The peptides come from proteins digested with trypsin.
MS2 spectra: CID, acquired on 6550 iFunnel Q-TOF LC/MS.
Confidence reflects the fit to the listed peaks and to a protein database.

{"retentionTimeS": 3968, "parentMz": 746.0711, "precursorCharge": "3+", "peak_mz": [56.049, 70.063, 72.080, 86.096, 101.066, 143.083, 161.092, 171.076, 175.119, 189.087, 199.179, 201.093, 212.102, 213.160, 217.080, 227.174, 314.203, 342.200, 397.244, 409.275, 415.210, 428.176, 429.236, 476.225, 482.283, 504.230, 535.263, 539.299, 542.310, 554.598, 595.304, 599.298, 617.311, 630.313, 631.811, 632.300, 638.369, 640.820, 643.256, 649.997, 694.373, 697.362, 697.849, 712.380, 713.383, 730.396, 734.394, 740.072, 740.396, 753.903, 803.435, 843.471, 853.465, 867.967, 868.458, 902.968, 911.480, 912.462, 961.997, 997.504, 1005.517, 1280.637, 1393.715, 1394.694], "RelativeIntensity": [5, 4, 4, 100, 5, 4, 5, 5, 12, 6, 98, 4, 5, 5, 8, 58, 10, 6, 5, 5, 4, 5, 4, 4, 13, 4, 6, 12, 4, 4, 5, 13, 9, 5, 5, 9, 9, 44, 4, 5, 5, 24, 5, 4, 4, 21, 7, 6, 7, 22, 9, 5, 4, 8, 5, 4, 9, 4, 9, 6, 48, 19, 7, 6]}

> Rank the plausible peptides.
LISTSEVILPNSENTVGGHLR
Confidence: almost certain

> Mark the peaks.
y1 = 175.119, y4 = 482.283, y5 = 539.299, y6 = 638.369, y8 = 853.465, y10++ = 535.263, y12 = 1280.637, y12++ = 640.820, y13 = 1393.715, y13++ = 697.362, y14++ = 753.903, y15++ = 803.435, y16++ = 867.967, y17++ = 911.480, y18++ = 961.997, y19++ = 1005.517, b2 = 227.174, b3 = 314.203, b7 = 730.396, b8 = 843.471, y12-H2O++ = 631.811, y12-NH3++ = 632.300, y17-NH3++ = 902.968, b4-H2O = 397.244, b7-H2O = 712.380, a2 = 199.179, precursor-H2O+++ = 740.072, precursor-NH3+++ = 740.396, int(ST-CO) = 161.092, int(ST-H2O) = 171.076, int(ST) = 189.087, int(PN) = 212.102, int(VI) = 213.160, int(SE) = 217.080, int(EVI) = 342.200, int(PNSE) = 428.176, int(SEVI) = 429.236, imm. P = 70.063, imm. V = 72.080, imm. L/I = 86.096

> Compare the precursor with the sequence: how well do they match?
The m/z should be 746.0692 in theory, so the error is +2.5 ppm.

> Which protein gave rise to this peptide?
Stilbene synthase 4 (STS4, A0A1B2LQU7, Morus notabilis), residues 247 to 267.